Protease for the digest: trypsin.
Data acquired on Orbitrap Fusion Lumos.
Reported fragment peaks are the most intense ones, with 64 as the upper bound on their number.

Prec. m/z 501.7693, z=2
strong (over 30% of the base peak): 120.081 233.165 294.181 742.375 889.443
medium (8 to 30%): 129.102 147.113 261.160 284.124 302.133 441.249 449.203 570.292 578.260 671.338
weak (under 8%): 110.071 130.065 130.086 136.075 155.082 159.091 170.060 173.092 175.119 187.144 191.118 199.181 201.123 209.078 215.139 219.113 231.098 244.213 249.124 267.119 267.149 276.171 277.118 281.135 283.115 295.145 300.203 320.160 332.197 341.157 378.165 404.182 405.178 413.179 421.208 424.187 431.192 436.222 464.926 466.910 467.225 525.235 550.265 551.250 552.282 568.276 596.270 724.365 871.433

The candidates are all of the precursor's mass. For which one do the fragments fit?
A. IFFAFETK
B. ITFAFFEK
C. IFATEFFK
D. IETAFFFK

Selected: C, IFATEFFK.

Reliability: near certain, 99%
Ion assignments:
- imm F, 120.081
- y1-H2O, 129.102
- y1-NH3, 130.086
- y1, 147.113
- int(AT-H2O), 155.082
- int(AT), 173.092
- int(FA-CO), 191.118
- int(FA), 219.113
- int(TE), 231.098
- a2, 233.165
- int(EF-CO), 249.124
- b2, 261.160
- int(FF-CO), 267.149
- y2-H2O, 276.171
- int(EF), 277.118
- int(ATE-H2O), 284.124
- y2, 294.181
- int(FF), 295.145
- int(ATE), 302.133
- int(FAT), 320.160
- b3, 332.197
- int(TEF), 378.165
- int(EFF), 424.187
- y7-H2O++, 436.222
- y3, 441.249
- int(FATE), 449.203
- int(TEFF), 525.235
- y4-H2O, 552.282
- y4, 570.292
- y5, 671.338
- y6-H2O, 724.365
- y6, 742.375
- y7-H2O, 871.433
- y7, 889.443